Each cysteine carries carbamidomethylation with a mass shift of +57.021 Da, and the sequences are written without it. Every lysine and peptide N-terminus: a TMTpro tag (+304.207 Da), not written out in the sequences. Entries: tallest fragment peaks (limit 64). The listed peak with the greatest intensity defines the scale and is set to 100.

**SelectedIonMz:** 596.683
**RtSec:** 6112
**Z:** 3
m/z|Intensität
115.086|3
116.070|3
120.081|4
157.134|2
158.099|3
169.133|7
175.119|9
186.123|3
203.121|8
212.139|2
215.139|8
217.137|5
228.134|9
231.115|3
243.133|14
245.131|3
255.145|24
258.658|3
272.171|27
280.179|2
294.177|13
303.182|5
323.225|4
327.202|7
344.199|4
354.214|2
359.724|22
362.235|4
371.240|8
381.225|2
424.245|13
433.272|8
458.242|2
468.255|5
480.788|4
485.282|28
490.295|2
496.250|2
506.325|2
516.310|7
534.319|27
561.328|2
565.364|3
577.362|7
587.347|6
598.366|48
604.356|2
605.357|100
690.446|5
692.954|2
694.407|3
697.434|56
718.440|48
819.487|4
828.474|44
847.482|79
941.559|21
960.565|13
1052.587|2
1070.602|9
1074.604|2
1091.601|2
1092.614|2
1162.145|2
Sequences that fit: {"GATALELMVLNVPR": "very high"}
Share of listed intensity explained: 85%
Backbone bonds with an ion: 13 of 13
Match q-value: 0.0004
From protein: Coagulation factor VII (F7, P08709)
Position in protein: 351-364
Species: Homo sapiens
What each peak is: 175.12: y1 | 186.12: y3++ | 203.12: int MV-CO | 215.14: int LE-CO | 217.14: int LM-CO | 228.13: int LN | 231.12: int MV | 243.13: int LE | 245.13: int LM | 255.15: y2-NH3 | 272.17: y2 | 327.20: int VLN | 344.20: int LMV | 354.21: y3-NH3 | 362.24: b1 | 371.24: y3 | 433.27: b2 | 458.24: int MVLN | 468.26: y4-NH3 | 485.28: y4 | 506.33: a3 | 516.31: b3-H2O | 534.32: b3 | 577.36: a4 | 587.35: b4-H2O | 598.37: y5 | 605.36: b4 | 690.45: a5 | 697.43: y6 | 718.44: b5 | 819.49: a6 | 828.47: y7 | 847.48: b6 | 941.56: y8 | 960.57: b7 | 1052.59: y9-H2O | 1070.60: y9 | 1091.60: b8 | 1092.61: b8 isotope

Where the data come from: organism=Homo sapiens. Peptides were produced with trypsin as the protease. For these measurements the instrument was Orbitrap Exploris 480 and fragmentation was done by HCD.